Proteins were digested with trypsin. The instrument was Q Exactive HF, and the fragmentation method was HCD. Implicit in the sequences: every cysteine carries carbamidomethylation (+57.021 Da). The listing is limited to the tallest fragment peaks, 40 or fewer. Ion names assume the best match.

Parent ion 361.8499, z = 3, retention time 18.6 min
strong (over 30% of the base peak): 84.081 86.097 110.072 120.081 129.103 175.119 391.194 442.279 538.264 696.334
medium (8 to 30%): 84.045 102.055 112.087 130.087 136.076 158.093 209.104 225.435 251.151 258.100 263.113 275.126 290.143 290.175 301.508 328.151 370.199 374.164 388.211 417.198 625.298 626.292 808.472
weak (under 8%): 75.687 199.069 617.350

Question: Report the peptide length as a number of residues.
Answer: It contains 9 residues.

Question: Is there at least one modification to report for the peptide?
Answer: No, there is none to report.

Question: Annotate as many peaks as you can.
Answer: y1 at 175.119, y2 at 290.143, y3 at 391.194, y4 at 538.264, y5 at 625.298, y6 at 696.334, y7++ at 417.198, b2 at 251.151, b3 at 388.211, y1-NH3 at 158.093, y3-NH3 at 374.164, b3-H2O at 370.199, internal HA at 209.104, internal HH at 275.126, Imm-L/I at 86.097, Imm-H at 110.072, Imm-R-NH3 at 112.087, Imm-F at 120.081

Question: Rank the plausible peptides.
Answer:
1. LHHASFTDR (0.99)

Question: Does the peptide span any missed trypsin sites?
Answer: Zero.

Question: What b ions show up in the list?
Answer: b2 and b3.

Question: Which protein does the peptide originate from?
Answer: NAD kinase (nadK, A0ABY6I672), residues 284 to 292.

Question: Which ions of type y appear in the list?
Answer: y1, y2, y3, y4, y5, y6 and y7.